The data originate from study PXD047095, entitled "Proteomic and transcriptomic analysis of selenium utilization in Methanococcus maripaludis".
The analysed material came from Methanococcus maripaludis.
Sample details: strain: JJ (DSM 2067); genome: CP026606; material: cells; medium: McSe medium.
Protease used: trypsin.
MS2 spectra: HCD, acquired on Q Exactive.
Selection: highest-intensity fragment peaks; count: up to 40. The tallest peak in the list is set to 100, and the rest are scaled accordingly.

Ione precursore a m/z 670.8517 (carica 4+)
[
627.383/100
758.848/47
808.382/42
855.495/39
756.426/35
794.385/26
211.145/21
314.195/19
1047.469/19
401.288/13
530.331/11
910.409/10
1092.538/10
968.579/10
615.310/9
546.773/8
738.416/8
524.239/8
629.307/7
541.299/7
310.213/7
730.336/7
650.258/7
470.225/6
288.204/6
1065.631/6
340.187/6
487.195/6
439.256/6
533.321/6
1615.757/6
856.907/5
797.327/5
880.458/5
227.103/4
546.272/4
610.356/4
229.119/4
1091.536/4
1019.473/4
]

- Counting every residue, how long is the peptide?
  23 residues long.

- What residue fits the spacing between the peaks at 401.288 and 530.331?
  The gap is 129.043, which matches glutamate (E), residue mass 129.043.

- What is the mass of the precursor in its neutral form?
  The expression (m/z − 1.00728) × 4 evaluates to 2679.378 Da.

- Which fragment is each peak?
  internal PI 211.145
internal EP 227.103
internal VE 229.119
y2 288.204
internal VPL 310.213
y5^2+ 314.195
internal PEL 340.187
y3 401.288
internal PLVE 439.256
internal PISDG 470.225
b4 487.195
b8^2+ 524.239
y4 530.331
y9^2+ 533.321
y5-NH3 610.356
y5 627.383
b10^2+ 629.307
b5 650.258
b12^2+ 730.336
y6-H2O 738.416
y6 756.426
b13^2+ 758.848
b6 797.327
b14^2+ 808.382
y7 855.495
b15^2+ 856.907
b7 910.409
y8 968.579
a8 1019.473
b8 1047.469
y9 1065.631
b14 1615.757

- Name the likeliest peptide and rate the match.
  GEYHYFIHPISDGVPLVEPELLR (99%)

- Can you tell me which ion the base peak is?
  The signal at m/z 627.383 corresponds to y5, namely the last 5 residues (PELLR), charge 1+.

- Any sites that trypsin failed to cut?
  It has none.

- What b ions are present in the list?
  b4, b5, b6, b7, b8, b10, b12, b13, b14 and b15.

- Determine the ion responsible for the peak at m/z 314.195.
  Peak at m/z 314.195, assigned y5^2+: the last 5 residues (PELLR), charge 2+.